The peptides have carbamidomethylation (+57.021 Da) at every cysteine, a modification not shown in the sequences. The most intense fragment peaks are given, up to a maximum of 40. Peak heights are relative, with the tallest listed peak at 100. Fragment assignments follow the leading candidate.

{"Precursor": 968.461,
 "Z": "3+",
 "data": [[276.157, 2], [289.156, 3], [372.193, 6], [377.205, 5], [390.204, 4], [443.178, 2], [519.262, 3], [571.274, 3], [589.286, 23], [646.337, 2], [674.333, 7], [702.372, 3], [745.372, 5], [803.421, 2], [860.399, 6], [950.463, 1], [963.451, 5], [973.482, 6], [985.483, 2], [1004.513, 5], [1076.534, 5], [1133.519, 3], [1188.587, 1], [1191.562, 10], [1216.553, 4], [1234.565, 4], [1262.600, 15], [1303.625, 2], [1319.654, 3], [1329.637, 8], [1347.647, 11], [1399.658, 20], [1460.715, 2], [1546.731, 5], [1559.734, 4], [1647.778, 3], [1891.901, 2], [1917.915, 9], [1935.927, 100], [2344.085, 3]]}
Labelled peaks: 276.16 -> y2 +Q[Deamidated]K, 377.21 -> y3 +T, 1234.57 -> y12, 1347.65 -> y13 +L, 674.33 -> y13(2+), 950.46 -> b17(2+), 1216.55 -> y12-H2O, 1329.64 -> y13-H2O
Likeliest peptide: VEDKPFEETGVEPVLETASSSAHSTQ[Deamidated]K (about even, 55%)

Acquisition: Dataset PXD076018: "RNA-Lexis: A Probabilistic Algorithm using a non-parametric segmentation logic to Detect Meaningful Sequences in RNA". This sample is of Homo sapiens origin. Digestion enzyme: trypsin. Source instrument: Orbitrap Exploris 480. Fragment m/z values are singly charged equivalents where a charge could be assigned, and as recorded otherwise.